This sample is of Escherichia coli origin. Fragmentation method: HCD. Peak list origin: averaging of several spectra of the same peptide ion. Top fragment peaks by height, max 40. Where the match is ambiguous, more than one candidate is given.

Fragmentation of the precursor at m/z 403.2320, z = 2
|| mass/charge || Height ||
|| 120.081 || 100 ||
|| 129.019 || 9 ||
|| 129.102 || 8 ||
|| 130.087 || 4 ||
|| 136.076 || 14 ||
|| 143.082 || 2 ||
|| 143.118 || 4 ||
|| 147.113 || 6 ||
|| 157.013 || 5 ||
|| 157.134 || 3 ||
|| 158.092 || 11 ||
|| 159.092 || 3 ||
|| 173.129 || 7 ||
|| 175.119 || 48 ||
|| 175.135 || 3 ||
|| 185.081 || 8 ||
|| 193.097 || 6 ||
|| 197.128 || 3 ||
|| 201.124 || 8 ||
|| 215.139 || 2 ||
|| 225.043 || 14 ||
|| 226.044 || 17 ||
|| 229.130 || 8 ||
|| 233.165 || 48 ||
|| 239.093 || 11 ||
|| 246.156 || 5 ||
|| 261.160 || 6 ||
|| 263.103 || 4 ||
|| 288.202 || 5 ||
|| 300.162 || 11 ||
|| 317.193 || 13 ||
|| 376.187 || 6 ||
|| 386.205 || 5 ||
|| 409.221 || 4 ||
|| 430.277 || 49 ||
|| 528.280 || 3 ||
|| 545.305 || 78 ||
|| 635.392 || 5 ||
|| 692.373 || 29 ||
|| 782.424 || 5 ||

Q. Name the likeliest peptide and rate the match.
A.
#1 LFDLAAR [0.99]

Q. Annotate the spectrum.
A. 175.12 y1 | 246.16 y2 | 317.19 y3 | 430.28 y4 | 545.31 y5 | 692.37 y6 | 261.16 b2 | 376.19 b3 | 158.09 y1-NH3 | 229.13 y2-NH3 | 528.28 y5-NH3 | 233.17 a2 | 143.08 int(AA) | 263.10 int(FD) | 120.08 imm. F | 159.09 y1-NH3 M+1